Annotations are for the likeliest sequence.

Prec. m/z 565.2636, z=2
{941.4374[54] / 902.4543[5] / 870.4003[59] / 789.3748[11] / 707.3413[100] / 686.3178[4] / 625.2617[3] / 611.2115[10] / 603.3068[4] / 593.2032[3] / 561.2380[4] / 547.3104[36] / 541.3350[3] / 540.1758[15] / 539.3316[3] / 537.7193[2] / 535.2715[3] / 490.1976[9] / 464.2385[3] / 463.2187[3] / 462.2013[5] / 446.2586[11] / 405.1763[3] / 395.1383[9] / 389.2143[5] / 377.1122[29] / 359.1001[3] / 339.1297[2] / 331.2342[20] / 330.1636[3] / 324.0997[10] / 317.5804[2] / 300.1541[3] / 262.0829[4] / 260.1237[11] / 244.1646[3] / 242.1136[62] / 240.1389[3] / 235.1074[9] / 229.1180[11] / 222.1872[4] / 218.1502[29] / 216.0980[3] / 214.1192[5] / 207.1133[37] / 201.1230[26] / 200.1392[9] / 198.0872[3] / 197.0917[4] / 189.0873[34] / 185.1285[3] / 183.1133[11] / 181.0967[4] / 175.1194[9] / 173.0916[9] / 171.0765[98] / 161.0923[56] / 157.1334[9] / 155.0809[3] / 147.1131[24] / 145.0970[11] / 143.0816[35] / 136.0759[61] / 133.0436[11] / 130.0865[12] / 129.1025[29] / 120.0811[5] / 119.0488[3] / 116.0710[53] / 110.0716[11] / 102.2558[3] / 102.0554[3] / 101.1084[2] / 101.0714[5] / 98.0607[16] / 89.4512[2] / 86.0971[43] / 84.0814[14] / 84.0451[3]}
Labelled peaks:
147.1131,y1 +K
218.1502,y2 +A
331.2342,y3 +I
446.2586,y4 +D
547.3104,y5 +T
707.3413,y6 +C[+57.0215]
870.4003,y7 +Y
941.4374,y8 +A
189.0873,b2 +ST
260.1237,b3 +A
129.1025,y1-H2O
130.0865,y1-NH3
200.1392,y2-H2O
201.1230,y2-NH3
171.0765,b2-H2O
242.1136,b3-H2O
405.1763,b4-H2O
161.0923,a2
145.0970,TA-CO internal
155.0809,TA-H2O internal
157.1334,IA-CO internal
173.0916,TA internal
185.1285,IA internal
207.1133,AY-CO internal
229.1180,DI internal
235.1074,AY internal
300.1541,DIA internal
324.0997,YC[+57.0215] internal
330.1636,TDI internal
359.1001,C[+57.0215]TD-H2O internal
377.1122,C[+57.0215]TD internal
395.1383,AYC[+57.0215] internal
490.1976,C[+57.0215]TDI internal
540.1758,YC[+57.0215]TD internal
84.0814,imm K-NH3
86.0971,imm L/I
101.1084,imm K
133.0436,imm C(cam)
136.0759,imm Y
Candidates:
#1 STAYC[+57.0215]TDIAK: very high
Mods: carbamidomethylation on C5 | Mass error: +0.5 ppm | Explained intensity: 78% | Cleavages seen: 8 of 9 | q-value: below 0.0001 | Precursor neutral mass: 1128.513 Da | Order not shown by the fragments: S1-T2

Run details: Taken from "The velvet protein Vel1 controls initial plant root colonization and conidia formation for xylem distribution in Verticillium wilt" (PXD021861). Organism(s): Verticillium dahliae JR2. The sample: strain: JR2; material: mycelium; medium: potato dextrose medium; time: 72 h growth; extract: GFP-Trap affinity pull-down. Digestion protease: trypsin. Source instrument: Q Exactive HF. The software merged each recognised isotope cluster into one peak at charge 1.